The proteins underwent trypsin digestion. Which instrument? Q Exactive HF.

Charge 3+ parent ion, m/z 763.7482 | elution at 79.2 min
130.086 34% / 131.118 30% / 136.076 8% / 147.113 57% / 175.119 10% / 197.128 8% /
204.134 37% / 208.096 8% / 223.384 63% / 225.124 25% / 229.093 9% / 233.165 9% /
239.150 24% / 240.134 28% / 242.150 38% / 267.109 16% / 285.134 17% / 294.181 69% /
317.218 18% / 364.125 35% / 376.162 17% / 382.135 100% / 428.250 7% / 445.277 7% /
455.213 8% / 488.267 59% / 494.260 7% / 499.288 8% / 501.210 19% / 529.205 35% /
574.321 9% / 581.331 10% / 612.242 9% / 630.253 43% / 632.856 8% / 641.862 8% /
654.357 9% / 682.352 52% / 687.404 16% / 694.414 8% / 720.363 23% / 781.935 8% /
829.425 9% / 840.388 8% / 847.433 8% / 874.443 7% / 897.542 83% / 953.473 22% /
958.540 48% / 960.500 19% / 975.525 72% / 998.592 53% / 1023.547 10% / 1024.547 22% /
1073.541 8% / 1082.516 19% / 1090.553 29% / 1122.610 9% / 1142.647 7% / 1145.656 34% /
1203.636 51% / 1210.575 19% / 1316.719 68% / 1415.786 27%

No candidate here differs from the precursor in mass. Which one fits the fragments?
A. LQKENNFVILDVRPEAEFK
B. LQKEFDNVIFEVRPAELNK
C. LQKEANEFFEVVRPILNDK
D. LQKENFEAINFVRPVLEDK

A.

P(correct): 0.99
Interpreted peaks:
| m/z | ion |
|---|---|
| 147.113 | y1 |
| 294.181 | y2 |
| 494.260 | y4 |
| 720.363 | y6 |
| 975.525 | y8 |
| 488.267 | y8²⁺ |
| 1090.553 | y9 |
| 1203.636 | y10 |
| 1316.719 | y11 |
| 1415.786 | y12 |
| 781.935 | y13²⁺ |
| 960.500 | y16²⁺ |
| 1024.547 | y17²⁺ |
| 242.150 | b2 |
| 499.288 | b4 |
| 874.443 | b7 |
| 130.086 | y1-NH3 |
| 225.124 | b2-NH3 |
| 376.162 | internal NNF |